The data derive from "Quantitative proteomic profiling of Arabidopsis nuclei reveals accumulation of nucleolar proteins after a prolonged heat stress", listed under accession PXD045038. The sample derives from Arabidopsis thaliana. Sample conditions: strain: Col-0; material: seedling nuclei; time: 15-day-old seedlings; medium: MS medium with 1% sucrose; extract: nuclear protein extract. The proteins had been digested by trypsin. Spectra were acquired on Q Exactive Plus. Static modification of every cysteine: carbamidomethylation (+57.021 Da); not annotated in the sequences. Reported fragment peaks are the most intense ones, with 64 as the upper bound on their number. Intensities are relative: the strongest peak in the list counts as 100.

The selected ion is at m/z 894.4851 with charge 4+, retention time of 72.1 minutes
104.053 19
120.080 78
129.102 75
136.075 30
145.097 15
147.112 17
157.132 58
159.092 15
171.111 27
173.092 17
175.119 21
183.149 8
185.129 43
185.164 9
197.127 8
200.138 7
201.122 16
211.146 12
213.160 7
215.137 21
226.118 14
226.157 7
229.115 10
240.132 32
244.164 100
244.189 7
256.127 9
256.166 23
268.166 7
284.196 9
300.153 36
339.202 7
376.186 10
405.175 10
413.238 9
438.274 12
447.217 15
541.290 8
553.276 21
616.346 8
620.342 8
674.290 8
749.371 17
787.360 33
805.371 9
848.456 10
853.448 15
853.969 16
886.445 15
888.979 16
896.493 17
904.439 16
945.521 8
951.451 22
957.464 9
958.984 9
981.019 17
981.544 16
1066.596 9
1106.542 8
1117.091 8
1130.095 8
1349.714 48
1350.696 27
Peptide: ATMTDATLVAGPTLTGLALAVEKPGSFIVEYNVPK
Estimated probability: 90%
Elemental formula: C162H264N38O50S
Precursor mass error: +3.0 ppm
Cleavages seen: 14 of 34
Order not fixed by the main ion series: A1-T2, M3-T4, D5-L8, A10-L17, V21-K23, P24-I28, Y31-V33
Assigned peaks:
244.164 → y2
120.080 → imm. F
129.102 → y1-H2O
157.132 → int(LA-CO)
1349.714 → y12
185.129 → int(LA)
300.153 → int(AVE)
787.360 → b8-H2O
136.075 → imm. Y
171.111 → int(VA)
256.166 → int(ALA)
215.137 → int(TL)
104.053 → imm. M
147.112 → y1
173.092 → b2
749.371 → y6
981.019 → y18^2
201.122 → int(VE-CO)
904.439 → b9
888.979 → y16^2
145.097 → a2
886.445 → b9-H2O
853.448 → y15^2
226.118 → int(AGP)
229.115 → int(VE)
405.175 → b4
848.456 → y7
413.238 → int(PTLT)
284.196 → int(LVA)
805.371 → b8
957.464 → b10-H2O
256.127 → int(GPT)
185.164 → int(LV-CO)
620.342 → y5
945.521 → y17^2
197.127 → int(VP)
674.290 → b7-H2O
213.160 → int(LV)